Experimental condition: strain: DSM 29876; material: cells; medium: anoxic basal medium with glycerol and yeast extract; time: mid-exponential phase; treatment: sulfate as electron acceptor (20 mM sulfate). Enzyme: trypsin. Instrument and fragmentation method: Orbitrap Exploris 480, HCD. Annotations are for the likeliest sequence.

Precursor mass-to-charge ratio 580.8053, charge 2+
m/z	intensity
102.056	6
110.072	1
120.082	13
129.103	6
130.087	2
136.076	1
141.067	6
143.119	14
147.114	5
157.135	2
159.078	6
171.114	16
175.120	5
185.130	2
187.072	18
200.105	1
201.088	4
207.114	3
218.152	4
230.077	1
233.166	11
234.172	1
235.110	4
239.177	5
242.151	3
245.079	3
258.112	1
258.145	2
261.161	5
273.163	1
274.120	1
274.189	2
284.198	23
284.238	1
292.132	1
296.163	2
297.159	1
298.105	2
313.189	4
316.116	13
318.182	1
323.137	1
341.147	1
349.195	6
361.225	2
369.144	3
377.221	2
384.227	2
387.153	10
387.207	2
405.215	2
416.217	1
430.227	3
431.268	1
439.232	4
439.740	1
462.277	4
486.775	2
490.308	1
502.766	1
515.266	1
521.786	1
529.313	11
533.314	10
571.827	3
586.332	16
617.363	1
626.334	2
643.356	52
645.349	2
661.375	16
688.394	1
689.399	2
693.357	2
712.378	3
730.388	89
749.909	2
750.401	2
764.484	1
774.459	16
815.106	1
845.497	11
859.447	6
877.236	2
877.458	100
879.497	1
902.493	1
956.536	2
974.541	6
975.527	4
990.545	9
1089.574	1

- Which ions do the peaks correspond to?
  147.114 y(1) +K | 218.152 y(2) +A | 349.195 y(3) +M | 462.277 y(4) +L | 533.314 y(5) +A | 661.375 y(6) +Q | 774.459 y(7) +I | 845.497 y(8) +A | 974.541 y(9) +E | 1089.574 y(10) +D | 187.072 b(2) +AD | 316.116 b(3) +E | 387.153 b(4) +A | 129.103 y(1)-H2O | 130.087 y(1)-NH3 | 956.536 y(9)-H2O | 298.105 b(3)-H2O | 369.144 b(4)-H2O | 159.078 a(2) | 313.189 internal AIQ | 384.227 internal AIQA | 387.207 internal ALMA | 102.056 immonium E

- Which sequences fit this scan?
  ADEAIQALMAK
ID confidence: 99%
Other possibilities: none close
Apparently also in the isolation window: GLIFSGGPASVR, 2+, precursor 580.83. Ions: 171.114 b(2) | 175.120 y(1) | 274.189 y(2) | 284.198 b(3) | 361.225 y(3) | 431.268 b(4) | 529.313 y(5) | 586.332 y(6) | 643.356 y(7) | 730.388 y(8) | 877.458 y(9) | 990.545 y(10)